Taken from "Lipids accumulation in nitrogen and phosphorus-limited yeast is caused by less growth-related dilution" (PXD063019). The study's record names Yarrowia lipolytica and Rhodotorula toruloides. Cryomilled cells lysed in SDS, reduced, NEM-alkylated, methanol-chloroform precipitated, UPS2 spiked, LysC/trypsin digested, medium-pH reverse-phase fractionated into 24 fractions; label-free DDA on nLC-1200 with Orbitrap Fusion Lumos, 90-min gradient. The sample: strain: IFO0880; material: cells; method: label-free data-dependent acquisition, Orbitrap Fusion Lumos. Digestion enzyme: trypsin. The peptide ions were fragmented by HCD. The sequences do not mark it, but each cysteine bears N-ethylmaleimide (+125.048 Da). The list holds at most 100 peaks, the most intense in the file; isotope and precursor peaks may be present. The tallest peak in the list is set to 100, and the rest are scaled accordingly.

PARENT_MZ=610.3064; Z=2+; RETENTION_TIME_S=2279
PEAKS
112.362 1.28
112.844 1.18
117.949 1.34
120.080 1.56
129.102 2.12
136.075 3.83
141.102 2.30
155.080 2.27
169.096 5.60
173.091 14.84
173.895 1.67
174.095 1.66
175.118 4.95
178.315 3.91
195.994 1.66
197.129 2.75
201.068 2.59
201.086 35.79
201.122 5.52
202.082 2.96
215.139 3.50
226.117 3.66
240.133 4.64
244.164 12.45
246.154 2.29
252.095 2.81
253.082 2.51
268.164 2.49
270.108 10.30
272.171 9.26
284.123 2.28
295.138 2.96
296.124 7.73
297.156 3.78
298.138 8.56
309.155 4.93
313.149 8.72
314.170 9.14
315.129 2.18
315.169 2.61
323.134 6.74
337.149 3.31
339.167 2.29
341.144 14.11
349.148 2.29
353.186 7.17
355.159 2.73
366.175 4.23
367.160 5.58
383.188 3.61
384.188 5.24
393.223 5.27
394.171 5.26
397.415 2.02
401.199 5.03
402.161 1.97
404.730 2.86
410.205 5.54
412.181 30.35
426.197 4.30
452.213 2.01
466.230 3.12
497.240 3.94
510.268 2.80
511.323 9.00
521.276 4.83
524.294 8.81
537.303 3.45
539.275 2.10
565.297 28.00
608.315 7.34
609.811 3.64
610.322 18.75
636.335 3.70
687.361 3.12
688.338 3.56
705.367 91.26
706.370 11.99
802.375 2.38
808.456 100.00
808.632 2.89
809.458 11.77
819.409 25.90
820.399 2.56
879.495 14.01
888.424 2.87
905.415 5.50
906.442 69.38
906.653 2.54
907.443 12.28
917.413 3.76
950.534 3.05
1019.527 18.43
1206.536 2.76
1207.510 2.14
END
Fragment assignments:
m/z 120.080: immonium F
m/z 173.091: a(2)
m/z 174.095: a(2) isotope
m/z 175.118: y(1)
m/z 201.086: b(2)
m/z 201.122: int. IS
m/z 202.082: int. SN
m/z 246.154: y(2)
m/z 295.138: int. PSQ-H2O
m/z 313.149: int. PSQ
m/z 314.170: b(3)
m/z 353.186: y(6)(2+)
m/z 383.188: b(4)-H2O
m/z 393.223: y(3)
m/z 401.199: b(4)
m/z 410.205: y(7)(2+)
m/z 497.240: b(5)-H2O
m/z 510.268: y(9)(2+)
m/z 521.276: y(4)
m/z 608.315: y(5)
m/z 687.361: y(6)-H2O
m/z 688.338: y(6)-NH3
m/z 705.367: y(6)
m/z 706.370: y(6) isotope
m/z 802.375: y(7)-NH3
m/z 819.409: y(7)
m/z 888.424: y(8)-H2O
m/z 906.442: y(8)
m/z 907.443: y(8) isotope
m/z 1019.527: y(9)
Best match: AEISNPSQFAR (high, 99%)
Modified residues: none
Elemental formula: C52H82N16O18
Calculated mass: 1218.5993 Da
Bonds covered: 9 of 10
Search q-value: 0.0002
Precursor neutral mass: 1218.598 Da
Order not fixed by the main ion series: A1-E2
Apparently also in the isolation window: DGPAAPAEPAVPK [z=2] - y(2) 244.164, b(3) 270.108, b(4) 341.144, b(5) 412.181, y(5) 511.323, y(8) 808.456, y(9) 879.495